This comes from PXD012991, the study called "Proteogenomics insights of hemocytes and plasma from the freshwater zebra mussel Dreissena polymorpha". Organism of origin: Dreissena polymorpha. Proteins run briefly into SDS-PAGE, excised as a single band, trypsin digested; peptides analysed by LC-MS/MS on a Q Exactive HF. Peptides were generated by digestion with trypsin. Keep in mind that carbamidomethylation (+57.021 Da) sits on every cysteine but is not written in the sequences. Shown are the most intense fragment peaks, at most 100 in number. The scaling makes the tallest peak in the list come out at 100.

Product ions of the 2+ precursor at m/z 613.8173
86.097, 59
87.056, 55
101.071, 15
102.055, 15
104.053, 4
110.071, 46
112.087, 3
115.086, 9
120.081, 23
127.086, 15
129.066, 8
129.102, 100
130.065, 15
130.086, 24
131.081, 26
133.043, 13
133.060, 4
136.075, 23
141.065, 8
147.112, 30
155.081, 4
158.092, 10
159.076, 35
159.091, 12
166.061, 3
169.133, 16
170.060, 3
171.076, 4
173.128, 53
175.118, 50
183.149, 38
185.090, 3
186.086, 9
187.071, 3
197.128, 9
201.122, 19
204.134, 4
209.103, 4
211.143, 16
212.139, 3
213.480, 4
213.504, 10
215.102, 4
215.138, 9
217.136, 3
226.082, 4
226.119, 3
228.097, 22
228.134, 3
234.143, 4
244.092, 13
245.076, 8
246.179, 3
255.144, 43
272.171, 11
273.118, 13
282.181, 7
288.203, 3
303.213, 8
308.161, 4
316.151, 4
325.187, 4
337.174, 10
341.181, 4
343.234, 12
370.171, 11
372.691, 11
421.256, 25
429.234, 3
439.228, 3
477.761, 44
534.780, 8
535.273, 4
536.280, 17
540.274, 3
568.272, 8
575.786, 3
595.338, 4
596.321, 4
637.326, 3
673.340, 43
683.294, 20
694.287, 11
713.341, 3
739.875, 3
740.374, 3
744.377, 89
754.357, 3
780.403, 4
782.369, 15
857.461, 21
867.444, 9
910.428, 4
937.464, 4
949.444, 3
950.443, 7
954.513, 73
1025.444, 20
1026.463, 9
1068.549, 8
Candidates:
1. SANPIAHDFVR	99%
Modified residues: none; Theoretical neutral mass: 1225.6204 Da; Intensity explained: 51%; Bond coverage: 8 of 10; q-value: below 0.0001; Protein match: Phosphatidylinositol-specific phospholipase C X domain-containing protein (DPMN_137937, A0A9D4G5N2); Location: 244-254
What each peak is: [(86.097, "imm L/I"), (87.056, "imm N"), (110.071, "imm H"), (112.087, "imm R-NH3"), (120.081, "imm F"), (131.081, "a2"), (141.065, "b2-H2O"), (158.092, "y1-NH3"), (159.076, "b2"), (175.118, "y1"), (183.149, "internal PI-CO"), (186.086, "internal AN"), (209.103, "internal AH"), (211.143, "internal PI"), (273.118, "b3"), (282.181, "internal PIA"), (325.187, "internal NPI"), (337.174, "y5++"), (370.171, "b4"), (372.691, "y6++"), (421.256, "y3"), (429.234, "y7++"), (477.761, "y8++"), (534.780, "y9++"), (536.280, "y4"), (673.340, "y5"), (744.377, "y6"), (857.461, "y7"), (954.513, "y8"), (1068.549, "y9")]